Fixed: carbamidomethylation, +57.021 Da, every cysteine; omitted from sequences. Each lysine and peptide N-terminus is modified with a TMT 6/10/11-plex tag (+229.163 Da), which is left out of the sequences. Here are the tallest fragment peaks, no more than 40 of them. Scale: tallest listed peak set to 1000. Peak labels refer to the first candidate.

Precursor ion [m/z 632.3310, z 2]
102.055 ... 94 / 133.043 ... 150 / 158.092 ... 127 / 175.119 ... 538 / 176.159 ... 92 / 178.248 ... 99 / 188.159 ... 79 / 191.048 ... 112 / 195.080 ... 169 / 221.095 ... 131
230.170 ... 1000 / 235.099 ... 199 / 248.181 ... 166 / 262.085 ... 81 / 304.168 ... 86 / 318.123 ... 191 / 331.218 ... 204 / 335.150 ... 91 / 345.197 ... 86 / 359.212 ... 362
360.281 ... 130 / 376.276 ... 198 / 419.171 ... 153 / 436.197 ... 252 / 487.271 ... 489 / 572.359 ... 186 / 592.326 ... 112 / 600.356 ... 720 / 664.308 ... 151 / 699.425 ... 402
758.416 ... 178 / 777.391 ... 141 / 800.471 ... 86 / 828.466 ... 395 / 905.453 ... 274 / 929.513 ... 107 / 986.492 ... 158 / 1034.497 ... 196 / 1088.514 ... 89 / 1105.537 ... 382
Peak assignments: [(102.055, "imm(E)"), (133.043, "imm(C(cam))"), (158.092, "y1-17"), (175.119, "y1"), (230.170, "tag ion"), (262.085, "int(TC)"), (318.123, "y2-17"), (331.218, "a1"), (335.150, "y2"), (359.212, "b1"), (419.171, "y3-17"), (436.197, "y3"), (487.271, "b2"), (572.359, "a3"), (600.356, "b3"), (664.308, "y5"), (699.425, "b4"), (777.391, "y6"), (800.471, "a5"), (828.466, "b5"), (905.453, "y7"), (929.513, "b6")]
Top hit: EQLVETCR
Estimated confidence: very strong
Formula: C49[13C]4H91N14[15N]O18S; Monoisotopic mass: 1262.6492 Da; Precursor mass error: -1.4 ppm; Matched intensity: 70%; Backbone bonds with an ion: 7 of 7; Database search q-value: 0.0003; Protein match: Alpha-catulin (CTNNAL1, Q9UBT7); Position in protein: 445-452; Taxon: Homo sapiens

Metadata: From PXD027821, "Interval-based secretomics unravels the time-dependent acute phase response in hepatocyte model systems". Origin (species): Homo sapiens. The sample: material: secretome (cell culture supernatant). The peptides come from proteins digested with trypsin. The peptides were measured on Q Exactive.